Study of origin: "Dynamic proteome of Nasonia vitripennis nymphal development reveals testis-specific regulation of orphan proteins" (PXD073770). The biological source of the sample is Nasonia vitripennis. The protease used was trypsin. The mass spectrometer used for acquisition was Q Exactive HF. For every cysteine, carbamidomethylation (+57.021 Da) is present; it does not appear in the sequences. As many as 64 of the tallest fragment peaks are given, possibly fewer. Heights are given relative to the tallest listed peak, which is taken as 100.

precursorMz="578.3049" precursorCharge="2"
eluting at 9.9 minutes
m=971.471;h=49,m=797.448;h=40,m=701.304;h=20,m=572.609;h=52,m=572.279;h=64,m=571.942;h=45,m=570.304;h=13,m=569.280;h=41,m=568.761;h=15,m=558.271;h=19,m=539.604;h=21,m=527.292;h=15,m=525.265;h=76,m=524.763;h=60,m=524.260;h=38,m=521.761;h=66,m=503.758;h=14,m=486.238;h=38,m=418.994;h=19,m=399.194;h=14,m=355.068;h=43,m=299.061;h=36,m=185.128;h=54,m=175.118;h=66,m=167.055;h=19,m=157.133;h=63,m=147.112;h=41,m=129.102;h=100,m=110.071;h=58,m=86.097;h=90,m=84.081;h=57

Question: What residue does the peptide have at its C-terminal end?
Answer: It is lysine (K).

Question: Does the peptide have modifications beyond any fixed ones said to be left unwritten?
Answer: Nope.

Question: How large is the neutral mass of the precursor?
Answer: Taking the proton mass 1.00728 off the m/z and then multiplying by 2 gives 1154.595 Da.

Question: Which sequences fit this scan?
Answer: IASDIEKHDK
How sure: 99%
Other possibilities: none

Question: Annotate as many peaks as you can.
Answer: Imm-K-17 84.081; Imm-L/I 86.097; Imm-H 110.071; y1-18 129.102; y1 147.112; a2 157.133; b2 185.128; y3 399.194; y8(2+) 486.238; y9(2+) 521.761; y4 527.292; y8 971.471